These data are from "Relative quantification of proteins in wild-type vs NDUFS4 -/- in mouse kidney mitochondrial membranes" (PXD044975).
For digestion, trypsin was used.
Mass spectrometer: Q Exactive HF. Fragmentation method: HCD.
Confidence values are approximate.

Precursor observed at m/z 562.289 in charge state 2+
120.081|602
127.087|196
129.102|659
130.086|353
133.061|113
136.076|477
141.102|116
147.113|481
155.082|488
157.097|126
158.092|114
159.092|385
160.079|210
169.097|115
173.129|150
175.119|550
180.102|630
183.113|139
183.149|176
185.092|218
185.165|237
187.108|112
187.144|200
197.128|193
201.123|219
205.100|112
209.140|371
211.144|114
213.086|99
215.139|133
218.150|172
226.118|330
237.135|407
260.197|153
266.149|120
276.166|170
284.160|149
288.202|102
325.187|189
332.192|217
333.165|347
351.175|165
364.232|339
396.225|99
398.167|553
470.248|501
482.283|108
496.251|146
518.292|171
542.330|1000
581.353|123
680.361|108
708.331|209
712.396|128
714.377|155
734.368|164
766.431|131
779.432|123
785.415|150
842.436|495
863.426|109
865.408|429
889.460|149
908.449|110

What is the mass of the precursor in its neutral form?
First m/z − 1.00728, then × 2: 1122.563 Da.

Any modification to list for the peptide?
Yes: acetylation on the N-terminus.

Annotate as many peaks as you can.
y1 147.113
y2 218.150
y3 332.192
y5 542.330
y7 714.377
y8 785.415
y9 842.436
y10^2 470.248
b2 185.092
y1-H2O 129.102
y1-NH3 130.086
y2-NH3 201.123
a2 157.097
internal APG 226.118
internal PLN 325.187
internal PLNA 396.225
internal PGAGD 398.167

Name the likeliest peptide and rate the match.
[Acetyl]-AAPGAGDPLNAK (0.99)

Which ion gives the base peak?
The ion y5 gives the peak at m/z 542.330; it corresponds to the last 5 residues (PLNAK), charge 1+.